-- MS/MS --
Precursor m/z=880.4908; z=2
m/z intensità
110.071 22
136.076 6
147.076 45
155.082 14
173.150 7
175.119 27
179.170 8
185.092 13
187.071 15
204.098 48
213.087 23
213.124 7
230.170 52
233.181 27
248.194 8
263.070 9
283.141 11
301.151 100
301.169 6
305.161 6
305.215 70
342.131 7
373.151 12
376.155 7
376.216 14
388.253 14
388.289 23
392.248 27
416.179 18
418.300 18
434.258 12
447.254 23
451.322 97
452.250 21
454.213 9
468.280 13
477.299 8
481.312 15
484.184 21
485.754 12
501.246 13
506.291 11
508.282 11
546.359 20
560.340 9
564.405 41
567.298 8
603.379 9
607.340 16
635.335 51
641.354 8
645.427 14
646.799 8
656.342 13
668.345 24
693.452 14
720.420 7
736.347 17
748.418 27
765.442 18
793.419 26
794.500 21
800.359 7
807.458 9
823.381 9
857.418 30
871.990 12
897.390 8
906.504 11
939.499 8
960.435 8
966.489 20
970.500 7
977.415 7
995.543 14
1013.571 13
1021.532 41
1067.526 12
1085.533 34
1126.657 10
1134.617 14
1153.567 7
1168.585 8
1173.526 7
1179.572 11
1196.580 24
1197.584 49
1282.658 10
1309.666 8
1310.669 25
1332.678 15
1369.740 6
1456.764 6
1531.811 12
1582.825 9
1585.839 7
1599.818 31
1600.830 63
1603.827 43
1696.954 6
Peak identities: 451.322 -> y1 +K(tmtpro) | 564.405 -> y2 +I | 693.452 -> y3 +E | 794.500 -> y4 +T | 392.248 -> b1 +(tmtpro)-S | 506.291 -> b2 +N | 635.335 -> b3 +E | 748.418 -> b4 +L | 966.489 -> b5 +W(diox) | 1196.580 -> b7 +TE | 1309.666 -> b8 +I | 995.543 -> y5-NH3 | 607.340 -> a3 | 720.420 -> a4 | 1168.585 -> a7 | 305.215 -> whole tag
Proposed peptide: (tmtpro)-SNELW(diox)TEIK(tmtpro)
Posterior probability: 0.90
Alternative assignments: nothing close
Modifications: a TMTpro tag on the N-terminus, dioxidation on W5 and a TMTpro tag on K9 | Molecular formula: C66[13C]14H128N14[15N]4O25 | Monoisotopic mass: 1758.9649 Da | Mass error: +1.2 ppm | Bonds covered: 8 of 8 | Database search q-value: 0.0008 | Species: Mus musculus | Order taken from the database: none

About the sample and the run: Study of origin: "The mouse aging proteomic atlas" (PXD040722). Sample from Mus musculus. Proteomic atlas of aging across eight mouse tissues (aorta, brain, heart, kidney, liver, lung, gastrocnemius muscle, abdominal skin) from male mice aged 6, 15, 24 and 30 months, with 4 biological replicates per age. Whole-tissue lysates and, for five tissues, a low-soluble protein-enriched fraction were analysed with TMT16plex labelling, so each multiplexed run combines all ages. Proteins were digested with trypsin. Acquired on Orbitrap Fusion Lumos.